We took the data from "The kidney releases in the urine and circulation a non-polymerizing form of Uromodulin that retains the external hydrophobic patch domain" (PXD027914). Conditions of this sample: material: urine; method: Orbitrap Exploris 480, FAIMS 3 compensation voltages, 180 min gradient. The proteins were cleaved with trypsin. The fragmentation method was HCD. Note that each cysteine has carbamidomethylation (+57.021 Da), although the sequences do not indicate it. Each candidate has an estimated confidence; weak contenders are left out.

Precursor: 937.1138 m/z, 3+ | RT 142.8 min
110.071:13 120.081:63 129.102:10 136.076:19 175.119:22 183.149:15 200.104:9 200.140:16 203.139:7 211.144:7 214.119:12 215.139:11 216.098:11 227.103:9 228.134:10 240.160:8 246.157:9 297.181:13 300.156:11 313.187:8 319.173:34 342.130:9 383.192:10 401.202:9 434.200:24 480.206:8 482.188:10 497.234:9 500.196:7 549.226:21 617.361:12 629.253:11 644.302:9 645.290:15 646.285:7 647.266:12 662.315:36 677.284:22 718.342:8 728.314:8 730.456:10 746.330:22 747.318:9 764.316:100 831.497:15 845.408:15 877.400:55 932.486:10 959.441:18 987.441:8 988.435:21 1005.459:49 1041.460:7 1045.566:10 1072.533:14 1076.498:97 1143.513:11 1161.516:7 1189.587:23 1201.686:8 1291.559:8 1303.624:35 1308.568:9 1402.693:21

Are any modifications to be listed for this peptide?
Yes, list deamidation on N2 and deamidation on N9.

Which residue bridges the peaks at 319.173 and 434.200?
Between the peaks lies a gap of 115.027, matching aspartate (D), for which the residue mass is 115.027.

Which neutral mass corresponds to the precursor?
Neutral mass = 3 × (m/z − 1.00728) = 2808.320 Da.

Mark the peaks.
764.316 y7; 1076.498 y10; 120.081 imm F; 877.400 y8; 1005.459 y9; 662.315 b6; 1303.624 y12; 319.173 y3; 434.200 y4; 1189.587 y11; 175.119 y1; 677.284 y6; 988.435 y9-NH3; 549.226 y5; 1402.693 y13; 200.140 internal NI-CO; 645.290 b6-NH3; 647.266 internal PEN(deam)GTF; 214.119 internal VN; 215.139 internal LT; 300.156 b3; 216.098 internal TN; 228.134 internal NI; 383.192 b4-H2O; 644.302 b6-H2O; 200.104 internal AQ; 1308.568 b12; 401.202 b4; 497.234 b5-H2O; 227.103 internal PE; 342.130 internal PEN(deam); 313.187 internal VVN; 987.441 y9-H2O; 1291.559 b12-NH3; 1161.516 b11; 500.196 internal PEN(deam)GT

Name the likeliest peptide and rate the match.
AN(deam)LTNFPEN(deam)GTFVVNIAQLSQDDSGR
Confidence in the match: 95%

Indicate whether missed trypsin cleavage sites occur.
It has none.

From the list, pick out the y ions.
y1, y3, y4, y5, y6, y7, y8, y9, y10, y11, y12 and y13.